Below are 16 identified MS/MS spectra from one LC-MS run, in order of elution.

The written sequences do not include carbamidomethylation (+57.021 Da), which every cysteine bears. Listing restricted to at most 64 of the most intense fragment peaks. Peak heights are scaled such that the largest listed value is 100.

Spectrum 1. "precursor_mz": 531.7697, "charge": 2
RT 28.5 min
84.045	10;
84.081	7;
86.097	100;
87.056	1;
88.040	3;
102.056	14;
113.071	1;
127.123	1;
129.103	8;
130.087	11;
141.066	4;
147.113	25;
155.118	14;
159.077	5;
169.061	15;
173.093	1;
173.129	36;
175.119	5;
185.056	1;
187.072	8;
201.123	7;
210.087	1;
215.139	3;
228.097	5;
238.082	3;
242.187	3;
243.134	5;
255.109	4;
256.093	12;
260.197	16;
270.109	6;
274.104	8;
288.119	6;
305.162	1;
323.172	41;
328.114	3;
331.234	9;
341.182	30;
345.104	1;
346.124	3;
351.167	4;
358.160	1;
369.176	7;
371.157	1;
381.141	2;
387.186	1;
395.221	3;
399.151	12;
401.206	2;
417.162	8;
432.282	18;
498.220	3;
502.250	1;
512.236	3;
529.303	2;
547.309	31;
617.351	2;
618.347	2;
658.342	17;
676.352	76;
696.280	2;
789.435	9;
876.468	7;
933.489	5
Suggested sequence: EGSIEDTALK (secure, 99%)
Molecular formula: C44H75N11O19 | Error: +0.7 ppm | Residues whose order the peaks leave open: none
Identified fragments:
- y1, 147.113
- y2, 260.197
- y3, 331.234
- y4, 432.282
- y5, 547.309
- y6, 676.352
- y7, 789.435
- y7++, 395.221
- y8, 876.468
- y9, 933.489
- b2, 187.072
- b3, 274.104
- b4, 387.186
- y1-H2O, 129.103
- y1-NH3, 130.087
- y2-H2O, 242.187
- y5-H2O, 529.303
- y6-H2O, 658.342
- b2-H2O, 169.061
- b3-H2O, 256.093
- b4-H2O, 369.176
- b5-H2O, 498.220
- a1, 102.056
- a2, 159.077
- internal-TA, 173.093
- internal-SI-CO, 173.129
- internal-SI, 201.123
- internal-IE-CO, 215.139
- internal-IE, 243.134
- internal-DTA-H2O, 270.109
- internal-DTA, 288.119
- internal-EDT-H2O, 328.114
- internal-EDT, 346.124
- internal-IED, 358.160
- internal-DTAL, 401.206
- internal-EDTA, 417.162
- E-H2O immonium, 84.045
- K-NH3 immonium, 84.081
- L/I immonium, 86.097
- D immonium, 88.040

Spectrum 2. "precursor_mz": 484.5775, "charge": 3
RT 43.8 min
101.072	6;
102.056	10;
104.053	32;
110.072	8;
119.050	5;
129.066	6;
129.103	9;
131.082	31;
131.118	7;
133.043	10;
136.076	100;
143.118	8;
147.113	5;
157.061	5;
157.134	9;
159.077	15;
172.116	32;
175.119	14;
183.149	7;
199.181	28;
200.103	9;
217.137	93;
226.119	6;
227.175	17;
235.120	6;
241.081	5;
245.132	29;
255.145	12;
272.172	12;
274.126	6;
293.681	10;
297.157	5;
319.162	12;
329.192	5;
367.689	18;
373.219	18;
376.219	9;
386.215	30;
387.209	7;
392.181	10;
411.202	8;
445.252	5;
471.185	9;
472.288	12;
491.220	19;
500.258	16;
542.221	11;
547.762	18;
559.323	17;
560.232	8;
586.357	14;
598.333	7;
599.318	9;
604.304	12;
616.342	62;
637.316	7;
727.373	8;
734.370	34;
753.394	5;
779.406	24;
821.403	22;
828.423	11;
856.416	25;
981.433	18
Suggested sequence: MLILCSPHNPGGR (probable, 90%)
Molecular formula: C61H102N20O17S2 | Error: -4.6 ppm | Residues whose order the peaks leave open: M1-L2, P10-G12
Identified fragments:
- y1, 175.119
- y4, 386.215
- y5, 500.258
- y6, 637.316
- y6++, 319.162
- y7, 734.370
- y7++, 367.689
- y8, 821.403
- y8++, 411.202
- y9, 981.433
- y9++, 491.220
- y10++, 547.762
- y11++, 604.304
- b2, 245.132
- a2, 217.137
- internal-ILC, 387.209
- M immonium, 104.053
- H immonium, 110.072
- C(cam) immonium, 133.043

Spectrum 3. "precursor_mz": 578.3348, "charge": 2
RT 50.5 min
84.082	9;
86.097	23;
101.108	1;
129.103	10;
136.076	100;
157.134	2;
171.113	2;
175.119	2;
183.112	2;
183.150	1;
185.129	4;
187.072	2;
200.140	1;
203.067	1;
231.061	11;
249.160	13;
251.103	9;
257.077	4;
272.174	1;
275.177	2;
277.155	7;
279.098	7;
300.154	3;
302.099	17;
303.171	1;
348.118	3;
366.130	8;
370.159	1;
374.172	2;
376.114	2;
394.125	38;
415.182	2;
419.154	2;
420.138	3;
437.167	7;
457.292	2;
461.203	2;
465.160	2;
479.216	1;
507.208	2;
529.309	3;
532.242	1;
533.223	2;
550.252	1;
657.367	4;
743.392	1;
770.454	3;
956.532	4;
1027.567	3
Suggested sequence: KAWLQGLSPR (probable, 90%)
Molecular formula: C53H86N16O13 | Error: -0.8 ppm | Residues whose order the peaks leave open: G6-S8
Identified fragments:
- y1, 175.119
- y2, 272.174
- y5, 529.309
- y6, 657.367
- y7, 770.454
- y8, 956.532
- y9, 1027.567
- b2, 200.140
- b2-NH3, 183.112
- a1, 101.108
- K-NH3 immonium, 84.082
- L/I immonium, 86.097

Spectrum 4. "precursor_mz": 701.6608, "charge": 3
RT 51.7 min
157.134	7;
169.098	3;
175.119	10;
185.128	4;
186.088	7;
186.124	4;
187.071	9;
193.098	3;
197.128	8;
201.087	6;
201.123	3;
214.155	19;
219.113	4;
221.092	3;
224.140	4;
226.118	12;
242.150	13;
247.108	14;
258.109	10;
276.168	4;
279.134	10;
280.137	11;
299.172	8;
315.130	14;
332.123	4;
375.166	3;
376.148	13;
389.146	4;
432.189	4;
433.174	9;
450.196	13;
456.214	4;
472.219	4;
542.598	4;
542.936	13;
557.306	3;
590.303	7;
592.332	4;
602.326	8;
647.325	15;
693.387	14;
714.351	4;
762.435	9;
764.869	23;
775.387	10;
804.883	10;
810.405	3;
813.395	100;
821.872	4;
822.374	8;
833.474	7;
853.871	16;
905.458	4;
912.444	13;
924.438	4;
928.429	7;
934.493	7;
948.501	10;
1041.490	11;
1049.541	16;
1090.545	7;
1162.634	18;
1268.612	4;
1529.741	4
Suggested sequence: GAEGYPPYNIEHQGPNGFR (secure, 99%)
Molecular formula: C94H131N27O29 | Error: -0.0 ppm | Residues whose order the peaks leave open: G1-E3, P7-Y8, N9-I10, P15-F18
Identified fragments:
- y1, 175.119
- y5, 590.303
- y6, 647.325
- y7, 775.387
- y8, 912.444
- y9, 1041.490
- y11, 1268.612
- y13++, 764.869
- y14++, 813.395
- b3, 258.109
- b4, 315.130
- y14-NH3++, 804.883
- b16-H2O++, 853.871
- internal-PYN, 375.166
- internal-PPYN, 472.219
- internal-PPYNIE, 714.351
Another precursor seems to contribute: QILTDAGITSGTVK, 2+, precursor 702.39. Ions: b2 242.150, y6 592.332, y8 762.435, y9 833.474, y10 948.501, y12 1162.634

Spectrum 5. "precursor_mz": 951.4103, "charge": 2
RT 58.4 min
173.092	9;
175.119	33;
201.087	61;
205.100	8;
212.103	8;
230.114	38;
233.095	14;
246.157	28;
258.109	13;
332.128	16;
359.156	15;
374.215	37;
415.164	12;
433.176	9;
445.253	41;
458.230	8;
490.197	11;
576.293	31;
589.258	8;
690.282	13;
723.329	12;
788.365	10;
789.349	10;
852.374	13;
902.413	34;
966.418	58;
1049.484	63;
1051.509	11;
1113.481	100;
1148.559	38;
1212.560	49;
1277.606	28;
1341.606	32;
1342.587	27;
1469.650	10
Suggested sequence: AEMTQEVFNEM[Oxidation]MAQAR (probable, 95%)
Molecular formula: C77H124N22O28S3 | Error: -3.0 ppm | Residues whose order the peaks leave open: A1-E2
Identified fragments:
- y1, 175.119
- y2, 246.157
- y3, 374.215
- y4, 445.253
- y5, 576.293
- y6, 723.329
- y7, 852.374
- y8, 966.418
- y9, 1113.481
- y10, 1212.560
- y11, 1341.606
- y12, 1469.650
- b2, 201.087
- b3, 332.128
- b4, 433.176
- b6, 690.282
- b7, 789.349
- y8-CH4SO, 902.413
- y9-CH4SO, 1049.484
- y10-CH4SO, 1148.559
- b4-H2O, 415.164
- a2, 173.092
- internal-MT-CO, 205.100
- internal-TQ-H2O, 212.103
- internal-TQ, 230.114
- internal-MT, 233.095
- internal-QE, 258.109
- internal-TQE, 359.156
- internal-EMTQ, 490.197

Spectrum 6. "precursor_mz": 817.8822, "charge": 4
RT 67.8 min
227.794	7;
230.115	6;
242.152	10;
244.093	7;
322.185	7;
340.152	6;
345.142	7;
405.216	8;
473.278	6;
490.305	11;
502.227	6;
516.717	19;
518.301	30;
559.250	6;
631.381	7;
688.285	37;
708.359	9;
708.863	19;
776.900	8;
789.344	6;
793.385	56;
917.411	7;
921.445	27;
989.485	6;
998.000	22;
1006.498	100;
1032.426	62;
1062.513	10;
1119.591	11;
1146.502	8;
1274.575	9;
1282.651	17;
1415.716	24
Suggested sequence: RDETGETQDLEAEEIHPLFHGAPGSTEFR (probable, 90%)
Molecular formula: C140H210N40O51 | Error: -2.2 ppm | Residues whose order the peaks leave open: R1-T4, A12-I15, P17-H20, G21-A22, P23-E27, F28-R29
Identified fragments:
- y2, 322.185
- y7, 793.385
- y9, 921.445
- y13, 1415.716
- y13++, 708.359
- y14++, 776.900
- y18++, 998.000
- y19++, 1062.513
- b4, 502.227
- b5, 559.250
- b6, 688.285
- b7, 789.344
- b8, 917.411
- b9, 1032.426
- b9++, 516.717
- b11, 1274.575
- y6-NH3++, 340.152
- y18-NH3++, 989.485
- internal-TQ, 230.115
- internal-QD, 244.093
- internal-TQD, 345.142

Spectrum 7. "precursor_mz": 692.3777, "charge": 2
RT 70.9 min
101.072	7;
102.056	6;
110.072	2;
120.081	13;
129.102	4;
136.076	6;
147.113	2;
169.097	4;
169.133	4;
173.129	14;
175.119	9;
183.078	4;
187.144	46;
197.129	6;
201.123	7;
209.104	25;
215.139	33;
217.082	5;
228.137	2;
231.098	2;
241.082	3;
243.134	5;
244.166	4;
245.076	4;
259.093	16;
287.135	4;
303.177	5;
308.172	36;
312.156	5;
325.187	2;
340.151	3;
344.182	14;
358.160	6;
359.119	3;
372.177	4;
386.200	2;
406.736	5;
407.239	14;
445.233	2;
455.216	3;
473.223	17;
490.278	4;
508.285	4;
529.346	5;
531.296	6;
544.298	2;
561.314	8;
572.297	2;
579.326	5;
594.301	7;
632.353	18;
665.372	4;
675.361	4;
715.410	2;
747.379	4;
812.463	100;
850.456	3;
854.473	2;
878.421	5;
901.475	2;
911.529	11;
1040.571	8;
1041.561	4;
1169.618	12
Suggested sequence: TLEEVPALVEGAR (secure, 99%)
Molecular formula: C60H102N16O21 | Error: +0.2 ppm | Residues whose order the peaks leave open: T1-L2, A7-L8, V9-E10, G11-A12
Identified fragments:
- y1, 175.119
- y3, 303.177
- y5, 531.296
- y7, 715.410
- y8, 812.463
- y8++, 406.736
- y9, 911.529
- y10, 1040.571
- y11, 1169.618
- b2, 215.139
- b3, 344.182
- b4, 473.223
- b5, 572.297
- b2-H2O, 197.129
- b4-H2O, 455.216
- a2, 187.144
- a4, 445.233
- a5, 544.298
- internal-PA, 169.097
- internal-EE-CO, 231.098
- internal-EE-H2O, 241.082
- internal-LE, 243.134
- internal-EE, 259.093
- internal-EEV-H2O, 340.151
- internal-EEV, 358.160
- internal-LEE, 372.177
- E immonium, 102.056

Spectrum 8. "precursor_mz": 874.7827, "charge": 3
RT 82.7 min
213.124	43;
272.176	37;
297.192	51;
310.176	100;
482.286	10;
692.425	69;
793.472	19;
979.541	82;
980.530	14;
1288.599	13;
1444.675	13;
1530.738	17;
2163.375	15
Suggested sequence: IGYFAQHQVDELELGETPIAHVR (probable, 90%)
Molecular formula: C118H180N32O36 | Error: +0.9 ppm | Residues whose order the peaks leave open: I1-E11, L12-E13, G15-E16, P18-I19, A20-R23
Identified fragments:
- y4, 482.286
- y6, 692.425
- y7, 793.472
- y9, 979.541
- b11, 1288.599
- b13, 1530.738

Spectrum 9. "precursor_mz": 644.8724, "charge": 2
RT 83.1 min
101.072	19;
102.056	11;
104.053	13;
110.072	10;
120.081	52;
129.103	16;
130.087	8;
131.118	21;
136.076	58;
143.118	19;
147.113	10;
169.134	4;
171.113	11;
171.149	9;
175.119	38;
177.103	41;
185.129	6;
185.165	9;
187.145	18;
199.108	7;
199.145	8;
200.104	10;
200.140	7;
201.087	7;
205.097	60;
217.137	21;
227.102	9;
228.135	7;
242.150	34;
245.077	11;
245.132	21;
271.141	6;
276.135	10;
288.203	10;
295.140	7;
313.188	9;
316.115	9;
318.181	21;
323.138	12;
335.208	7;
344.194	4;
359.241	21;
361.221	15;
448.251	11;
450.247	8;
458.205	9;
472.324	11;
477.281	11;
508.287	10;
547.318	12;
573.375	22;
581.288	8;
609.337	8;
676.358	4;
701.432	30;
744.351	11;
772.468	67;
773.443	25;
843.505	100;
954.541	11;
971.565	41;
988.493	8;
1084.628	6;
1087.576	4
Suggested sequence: GFLQAAQTIAIR (secure, 99%)
Molecular formula: C58H97N17O16 | Error: +0.3 ppm | Residues whose order the peaks leave open: G1-F2
Identified fragments:
- y1, 175.119
- y2, 288.203
- y3, 359.241
- y4, 472.324
- y5, 573.375
- y6, 701.432
- y7, 772.468
- y8, 843.505
- y9, 971.565
- b2, 205.097
- b3, 318.181
- y9-NH3, 954.541
- y9-H2O++, 477.281
- a2, 177.103
- internal-IA, 185.129
- internal-QA, 200.104
- internal-LQ, 242.150
- internal-QAA, 271.141
- internal-LQA, 313.188
- Q immonium, 101.072
- F immonium, 120.081

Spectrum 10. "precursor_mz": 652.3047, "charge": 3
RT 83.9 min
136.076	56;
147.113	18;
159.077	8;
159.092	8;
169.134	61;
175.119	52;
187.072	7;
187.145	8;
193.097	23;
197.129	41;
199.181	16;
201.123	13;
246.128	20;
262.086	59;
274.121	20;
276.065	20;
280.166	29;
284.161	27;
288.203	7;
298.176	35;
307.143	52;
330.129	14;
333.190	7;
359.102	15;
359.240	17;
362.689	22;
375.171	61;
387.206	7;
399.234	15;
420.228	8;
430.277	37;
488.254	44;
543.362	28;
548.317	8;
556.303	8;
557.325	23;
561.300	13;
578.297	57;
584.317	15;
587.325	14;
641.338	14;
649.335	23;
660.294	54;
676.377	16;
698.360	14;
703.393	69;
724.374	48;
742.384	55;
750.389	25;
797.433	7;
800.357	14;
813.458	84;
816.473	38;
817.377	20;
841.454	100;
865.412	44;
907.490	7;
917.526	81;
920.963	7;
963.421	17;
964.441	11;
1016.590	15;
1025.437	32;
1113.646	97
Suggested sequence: TCIIVDDICDTAGTLCK (secure, 99%)
Molecular formula: C79H135N21O30S3 | Error: +3.9 ppm | Residues whose order the peaks leave open: T1-C2, G13-T14
Identified fragments:
- y1, 147.113
- y2, 307.143
- y3, 420.228
- y5, 578.297
- y6, 649.335
- y7, 750.389
- y8, 865.412
- y9, 1025.437
- b2, 262.086
- b3, 375.171
- b4, 488.254
- b5, 587.325
- b7, 817.377
- internal-VDD, 330.129
- internal-CII, 387.206

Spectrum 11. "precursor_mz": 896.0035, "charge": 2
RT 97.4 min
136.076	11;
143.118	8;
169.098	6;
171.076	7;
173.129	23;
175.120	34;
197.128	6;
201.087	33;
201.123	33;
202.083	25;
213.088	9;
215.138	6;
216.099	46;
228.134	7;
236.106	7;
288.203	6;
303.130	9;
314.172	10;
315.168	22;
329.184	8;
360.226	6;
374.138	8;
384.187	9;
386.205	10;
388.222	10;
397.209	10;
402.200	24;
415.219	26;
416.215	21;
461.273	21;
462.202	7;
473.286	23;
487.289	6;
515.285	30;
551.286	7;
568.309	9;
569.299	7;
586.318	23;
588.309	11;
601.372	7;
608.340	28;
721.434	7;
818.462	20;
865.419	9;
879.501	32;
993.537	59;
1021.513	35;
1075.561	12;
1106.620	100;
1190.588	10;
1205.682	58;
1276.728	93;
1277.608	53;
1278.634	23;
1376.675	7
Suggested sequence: VTSNIAVLNGTLFTGGVK (secure, 99%)
Molecular formula: C80H135N21O25 | Error: -0.8 ppm | Residues whose order the peaks leave open: V1-T2, S3-N4, G10-T11, G15-K18
Identified fragments:
- y4, 360.226
- y5, 461.273
- y6, 608.340
- y7, 721.434
- y9, 879.501
- y10, 993.537
- y11, 1106.620
- y12, 1205.682
- y13, 1276.728
- b2, 201.123
- b4, 402.200
- b5, 515.285
- b6, 586.318
- b4-H2O, 384.187
- b6-H2O, 568.309
- b6-NH3, 569.299
- a2, 173.129
- a5, 487.289
- internal-TL-H2O, 197.128
- internal-SN, 202.083
- internal-TL, 215.138
- internal-TGG, 216.099
- internal-NI, 228.134
- internal-TSN, 303.130
- internal-SNI, 315.168
- internal-SNIA, 386.205
- internal-TSNI, 416.215

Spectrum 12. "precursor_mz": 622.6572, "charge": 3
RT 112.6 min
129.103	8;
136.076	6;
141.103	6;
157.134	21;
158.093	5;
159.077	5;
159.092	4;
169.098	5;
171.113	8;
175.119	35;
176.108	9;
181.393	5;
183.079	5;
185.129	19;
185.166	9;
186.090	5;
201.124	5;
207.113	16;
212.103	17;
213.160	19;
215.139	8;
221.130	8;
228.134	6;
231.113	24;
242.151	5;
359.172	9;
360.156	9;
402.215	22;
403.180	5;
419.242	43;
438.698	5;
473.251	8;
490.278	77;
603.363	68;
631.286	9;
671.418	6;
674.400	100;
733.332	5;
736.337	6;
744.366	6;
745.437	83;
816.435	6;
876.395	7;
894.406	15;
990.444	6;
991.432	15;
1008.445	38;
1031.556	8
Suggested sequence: FTEPNFSANLAAIAPFR (secure, 99%)
Molecular formula: C87H128N22O24 | Error: +1.4 ppm | Residues whose order the peaks leave open: F1-F6, S7-A8, P15-F16
Identified fragments:
- y1, 175.119
- y3, 419.242
- y4, 490.278
- y5, 603.363
- y6, 674.400
- y7, 745.437
- b6, 736.337
- b8, 894.406
- b9, 1008.445
- y1-NH3, 158.093
- y3-NH3, 402.215
- y4-NH3, 473.251
- b2-H2O, 231.113
- b3-H2O, 360.156
- b8-H2O, 876.395
- b9-H2O, 990.444
- a2, 221.130
- internal-AP-CO, 141.103
- internal-LA-CO, 157.134
- internal-SA, 159.077
- internal-AP, 169.098
- internal-LA, 185.129
- internal-AN, 186.090
- internal-PN, 212.103
- internal-NL, 228.134
- internal-PNF, 359.172
- internal-PNFSAN, 631.286

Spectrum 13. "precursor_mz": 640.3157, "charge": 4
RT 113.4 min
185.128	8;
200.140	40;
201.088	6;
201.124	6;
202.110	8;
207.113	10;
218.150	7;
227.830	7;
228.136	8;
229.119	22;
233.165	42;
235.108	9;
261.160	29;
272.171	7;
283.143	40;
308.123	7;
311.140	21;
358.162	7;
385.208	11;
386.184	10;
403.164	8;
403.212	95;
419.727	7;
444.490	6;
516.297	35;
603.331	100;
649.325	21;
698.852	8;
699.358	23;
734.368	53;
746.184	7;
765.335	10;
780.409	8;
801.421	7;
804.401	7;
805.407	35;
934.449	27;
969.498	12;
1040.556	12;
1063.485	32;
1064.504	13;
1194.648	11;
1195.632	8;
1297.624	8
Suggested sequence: LFGLTGHVNTPCVVEEAMSIPMR (probable, 90%)
Molecular formula: C111H180N30O33S3 | Error: -6.0 ppm | Residues whose order the peaks leave open: L1-F2, G3-L4, T5-T10, P11-C12, P21-R23
Identified fragments:
- y3, 403.212
- y3++, 202.110
- y4, 516.297
- y5, 603.331
- y6, 734.368
- y7, 805.407
- y8, 934.449
- y9, 1063.485
- y19++, 1064.504
- b2, 261.160
- b10, 1040.556
- b12, 1297.624
- b12++, 649.325
- b13++, 698.852
- y3-NH3, 386.184
- b15-NH3++, 804.401
- a2, 233.165
- internal-EA, 201.088
- internal-SI, 201.124
- internal-VE, 229.119
- internal-VEE, 358.162

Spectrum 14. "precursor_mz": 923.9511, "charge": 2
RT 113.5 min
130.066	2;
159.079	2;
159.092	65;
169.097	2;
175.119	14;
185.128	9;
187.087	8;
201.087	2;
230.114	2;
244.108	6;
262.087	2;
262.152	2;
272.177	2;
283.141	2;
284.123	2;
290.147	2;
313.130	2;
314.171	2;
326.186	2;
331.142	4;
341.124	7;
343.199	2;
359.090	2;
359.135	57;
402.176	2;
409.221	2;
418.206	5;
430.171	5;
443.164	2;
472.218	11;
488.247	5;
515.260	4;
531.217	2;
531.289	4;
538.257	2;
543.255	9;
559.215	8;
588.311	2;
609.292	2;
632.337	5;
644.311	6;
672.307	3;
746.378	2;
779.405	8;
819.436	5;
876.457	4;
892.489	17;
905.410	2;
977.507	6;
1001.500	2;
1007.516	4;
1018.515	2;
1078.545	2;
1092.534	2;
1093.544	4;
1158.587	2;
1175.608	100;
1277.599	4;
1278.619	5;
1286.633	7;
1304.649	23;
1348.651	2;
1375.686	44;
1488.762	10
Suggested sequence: DGWIAEPADIFTLQDR (secure, 99%)
Molecular formula: C83H123N21O27 | Error: -1.1 ppm | Residues whose order the peaks leave open: D1-W3
Identified fragments:
- y1, 175.119
- y2, 290.147
- y3, 418.206
- y4, 531.289
- y5, 632.337
- y6, 779.405
- y7, 892.489
- y8, 1007.516
- y9, 1078.545
- y10, 1175.608
- y10++, 588.311
- y11, 1304.649
- y12, 1375.686
- y13, 1488.762
- b3, 359.135
- b4, 472.218
- b5, 543.255
- y10-NH3, 1158.587
- y11-H2O, 1286.633
- y11-NH3++, 644.311
- b3-H2O, 341.124
- a3, 331.142
- a5, 515.260
- internal-PA, 169.097
- internal-IA, 185.128
- internal-AE, 201.087
- internal-GW, 244.108
- internal-PAD, 284.123
- internal-IAE, 314.171
- internal-TLQ, 343.199
- W immonium, 159.092

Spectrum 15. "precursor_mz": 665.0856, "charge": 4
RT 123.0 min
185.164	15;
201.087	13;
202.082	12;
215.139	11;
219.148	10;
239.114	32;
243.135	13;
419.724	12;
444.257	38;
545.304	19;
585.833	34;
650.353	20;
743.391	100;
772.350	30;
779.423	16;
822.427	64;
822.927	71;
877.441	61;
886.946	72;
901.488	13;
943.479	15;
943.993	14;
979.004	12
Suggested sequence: SNDALEAAIESAWEIRDQITPATR (probable, 90%)
Molecular formula: C113H181N33O41 | Error: +1.5 ppm | Residues whose order the peaks leave open: S1-N2, D3-A7, S11-A12, I15-I19, P21-R24
Identified fragments:
- y4, 444.257
- y5, 545.304
- y10++, 585.833
- y11++, 650.353
- y12++, 743.391
- y14++, 822.427
- y15++, 886.946
- y16++, 943.479
- y17++, 979.004
- b2, 202.082
- b8, 772.350
- internal-EA, 201.087
- internal-IT, 215.139
- internal-LE, 243.135
- y14++ M+1, 822.927

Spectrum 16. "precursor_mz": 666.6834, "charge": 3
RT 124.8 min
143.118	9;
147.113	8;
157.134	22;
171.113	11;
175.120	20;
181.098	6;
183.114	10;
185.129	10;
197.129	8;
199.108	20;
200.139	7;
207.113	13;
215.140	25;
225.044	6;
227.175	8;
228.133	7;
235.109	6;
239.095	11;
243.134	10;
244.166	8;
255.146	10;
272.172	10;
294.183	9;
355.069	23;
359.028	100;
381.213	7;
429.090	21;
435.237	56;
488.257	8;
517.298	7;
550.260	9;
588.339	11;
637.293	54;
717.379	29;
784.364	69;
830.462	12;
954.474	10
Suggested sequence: AGVPTISFLGTGIFSDYPR (probable, 90%)
Molecular formula: C93H140N22O27 | Error: +1.3 ppm | Residues whose order the peaks leave open: A1-V3, P4-T11, G12-I13
Identified fragments:
- y1, 175.120
- y2, 272.172
- y3, 435.237
- y4, 550.260
- y5, 637.293
- y6, 784.364
- y8, 954.474
- b3, 228.133
- y2-NH3, 255.146
- a3, 200.139

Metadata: The material is from Paracoccus denitrificans PD1222. Sample conditions: strain: PD1222; material: cells; time: mid-exponential phase; extract: SDS lysate, tryptic peptides (SP3). Digested with trypsin. Spectra were acquired on Q Exactive.